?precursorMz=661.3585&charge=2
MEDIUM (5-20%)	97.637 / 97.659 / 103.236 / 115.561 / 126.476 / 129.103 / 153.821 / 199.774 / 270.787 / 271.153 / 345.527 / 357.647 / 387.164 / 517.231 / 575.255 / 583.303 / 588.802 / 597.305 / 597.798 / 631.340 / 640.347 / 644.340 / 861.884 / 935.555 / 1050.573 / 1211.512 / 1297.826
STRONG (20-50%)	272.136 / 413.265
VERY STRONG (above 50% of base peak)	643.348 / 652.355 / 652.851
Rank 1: RDDRGPPQRPK
Chance of being right: 90%
Other possibilities: none in contention
Elemental formula: C54H92N22O17; Precursor mass error: +1.0 ppm; Intensity explained: 47%; Bond coverage: 3 of 10; Source protein: Eukaryotic translation initiation factor 4B (EIF4B, P23588); Organism: Homo sapiens
Annotated peaks: 652.851 [prec-NH3^2] | 652.355 [prec-H2O^2] | 272.136 [b2] | 129.103 [y1-H2O] | 935.555 [y8] | 583.303 [y10^2] | 1050.573 [y9] | 387.164 [b3]

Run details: Species in the dataset: Homo sapiens and Mus musculus. The enzyme used for digestion was trypsin. The peptides were measured on Q Exactive.